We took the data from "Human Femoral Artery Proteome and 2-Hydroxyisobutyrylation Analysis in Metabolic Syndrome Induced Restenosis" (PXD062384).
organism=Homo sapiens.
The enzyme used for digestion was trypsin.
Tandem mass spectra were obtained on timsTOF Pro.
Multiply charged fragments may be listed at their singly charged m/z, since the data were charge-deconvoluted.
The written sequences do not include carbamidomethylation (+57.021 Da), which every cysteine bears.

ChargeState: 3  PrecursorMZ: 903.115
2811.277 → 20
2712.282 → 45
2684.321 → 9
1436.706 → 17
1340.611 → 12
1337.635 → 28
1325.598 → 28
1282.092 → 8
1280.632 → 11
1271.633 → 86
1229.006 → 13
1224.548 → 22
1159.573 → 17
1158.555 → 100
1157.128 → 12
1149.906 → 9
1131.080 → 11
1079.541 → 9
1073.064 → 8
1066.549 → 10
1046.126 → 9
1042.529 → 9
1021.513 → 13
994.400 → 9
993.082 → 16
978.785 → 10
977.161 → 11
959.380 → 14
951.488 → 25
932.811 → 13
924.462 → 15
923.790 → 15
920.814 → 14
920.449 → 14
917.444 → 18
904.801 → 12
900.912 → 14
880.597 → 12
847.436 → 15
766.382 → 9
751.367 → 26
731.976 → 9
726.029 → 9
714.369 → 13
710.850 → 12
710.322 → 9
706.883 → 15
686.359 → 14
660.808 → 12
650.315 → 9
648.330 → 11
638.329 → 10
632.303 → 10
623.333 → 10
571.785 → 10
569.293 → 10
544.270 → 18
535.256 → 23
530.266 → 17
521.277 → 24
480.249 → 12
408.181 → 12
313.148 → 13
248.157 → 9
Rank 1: HQTLGQTGTYALVGSNQSLTEICTK (99%)
Modified residues: only the fixed ones | Elemental formula: C114H187N33O41S | Theoretical neutral mass: 2706.3283 Da | Share of listed intensity explained: 44% | Backbone bonds with an ion: 14 of 24 | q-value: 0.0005 | Source protein: Protein furry homolog (FRY, Q5TBA9) | Protein's organism: Homo sapiens | Neutral mass: 2706.323 Da | Order not shown by the fragments: H1-L4, G5-T7, G8-T9, S15-N16, S18-L19, I22-C23, T24-K25
Annotation: 1158.555 b(11), 1271.633 b(12), 1337.635 y(12), 751.367 y(6), 951.488 y(8), 521.277 y(4), 535.256 b(10)-H2O^2, 544.270 b(10)^2, 1436.706 y(13), 847.436 y(7)-NH3, 924.462 b(9), 714.369 b(14)^2, 660.808 y(12)-NH3^2, 480.249 b(4), 1280.632 y(11), 632.303 y(5)-H2O, 650.315 y(5), 1079.541 y(9), 766.382 b(7), 248.157 y(2)